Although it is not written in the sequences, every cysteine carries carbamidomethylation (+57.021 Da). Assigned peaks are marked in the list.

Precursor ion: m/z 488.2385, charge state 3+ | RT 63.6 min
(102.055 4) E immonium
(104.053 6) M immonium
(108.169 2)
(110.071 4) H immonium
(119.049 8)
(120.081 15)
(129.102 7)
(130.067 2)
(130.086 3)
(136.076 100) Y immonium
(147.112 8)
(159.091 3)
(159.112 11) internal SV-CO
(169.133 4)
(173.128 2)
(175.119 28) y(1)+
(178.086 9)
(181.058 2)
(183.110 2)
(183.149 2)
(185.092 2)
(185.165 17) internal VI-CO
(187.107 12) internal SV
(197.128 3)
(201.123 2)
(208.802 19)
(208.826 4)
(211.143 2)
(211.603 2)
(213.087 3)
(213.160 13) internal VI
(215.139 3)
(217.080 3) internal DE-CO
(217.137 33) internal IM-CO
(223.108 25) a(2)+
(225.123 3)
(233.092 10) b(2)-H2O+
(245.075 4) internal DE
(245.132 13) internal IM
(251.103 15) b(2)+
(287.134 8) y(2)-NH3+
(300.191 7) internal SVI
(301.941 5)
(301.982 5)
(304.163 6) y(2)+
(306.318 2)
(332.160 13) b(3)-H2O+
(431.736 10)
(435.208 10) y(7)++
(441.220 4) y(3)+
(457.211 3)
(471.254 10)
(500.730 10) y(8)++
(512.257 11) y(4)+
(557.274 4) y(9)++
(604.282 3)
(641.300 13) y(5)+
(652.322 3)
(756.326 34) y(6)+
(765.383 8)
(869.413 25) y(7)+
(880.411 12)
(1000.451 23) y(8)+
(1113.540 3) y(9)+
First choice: YSVIMLDEAHER - likely / YSVIMIDEAHER - unlikely
Neutral mass: 1461.694 Da

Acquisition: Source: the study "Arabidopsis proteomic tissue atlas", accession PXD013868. Sample: Arabidopsis thaliana. Tissues homogenized, trypsin digested; full proteome fractionated by hydrophilic strong anion exchange (24 fractions), phosphopeptides IMAC-enriched and basic RP fractionated; native SEC (Superose 6, 80 fractions); DDA on Q Exactive HF. Sample conditions: strain: Columbia-0; genotype: wild type. Digestion of the proteins employed trypsin. Instrument and fragmentation method: Q Exactive HF, HCD.